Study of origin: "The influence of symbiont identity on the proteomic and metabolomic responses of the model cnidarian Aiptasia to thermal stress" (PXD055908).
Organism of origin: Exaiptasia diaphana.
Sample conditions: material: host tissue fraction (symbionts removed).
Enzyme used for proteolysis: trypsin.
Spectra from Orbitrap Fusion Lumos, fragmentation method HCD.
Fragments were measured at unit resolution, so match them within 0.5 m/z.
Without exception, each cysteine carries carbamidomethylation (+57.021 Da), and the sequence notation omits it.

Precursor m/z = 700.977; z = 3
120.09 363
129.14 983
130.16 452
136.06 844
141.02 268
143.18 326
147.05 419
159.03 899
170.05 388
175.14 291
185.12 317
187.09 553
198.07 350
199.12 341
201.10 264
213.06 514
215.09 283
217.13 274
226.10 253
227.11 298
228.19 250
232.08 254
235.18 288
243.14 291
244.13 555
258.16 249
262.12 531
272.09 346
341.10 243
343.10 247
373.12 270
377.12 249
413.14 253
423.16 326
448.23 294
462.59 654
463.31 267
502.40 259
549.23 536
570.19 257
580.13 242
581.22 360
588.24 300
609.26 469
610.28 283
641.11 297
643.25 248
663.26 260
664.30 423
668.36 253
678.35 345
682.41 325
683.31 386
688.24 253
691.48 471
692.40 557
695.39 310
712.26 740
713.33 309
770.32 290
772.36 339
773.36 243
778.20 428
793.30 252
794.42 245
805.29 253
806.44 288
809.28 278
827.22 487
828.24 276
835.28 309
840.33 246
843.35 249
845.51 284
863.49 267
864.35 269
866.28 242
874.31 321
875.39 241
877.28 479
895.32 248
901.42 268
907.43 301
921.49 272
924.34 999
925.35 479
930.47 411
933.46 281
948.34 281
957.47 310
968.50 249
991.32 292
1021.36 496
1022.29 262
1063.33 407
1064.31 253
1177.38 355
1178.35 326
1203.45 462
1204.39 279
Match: GEWVHPEIDNPDYTADDK - very high, 99%
Modified residues: none | Calculated monoisotopic mass: 2099.9072 Da | Backbone bonds with an ion: 12 of 17 | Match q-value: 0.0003 | Protein: Calreticulin (A0A913X949) | Position in protein: 286-303 | Organism: Exaiptasia diaphana | Neutral mass: 2099.909 Da
Marked peaks: 136.06 [Y immonium], 147.05 [y1], 159.03 [W immonium], 187.09 [b2], 262.12 [y2], 373.12 [b3], 377.12 [y3], 448.23 [y4], 549.23 [y5], 609.26 [b5], 688.24 [b6-H2O], 695.39 [b12(2+)], 712.26 [y6], 713.33 [y6 M+1], 806.44 [y14-H2O(2+)], 809.28 [y7-H2O], 827.22 [y7 or b14(2+)], 835.28 [b7], 924.34 [y8], 925.35 [y8 M+1], 948.34 [b8], 1177.38 [b10], 1178.35 [b10 M+1]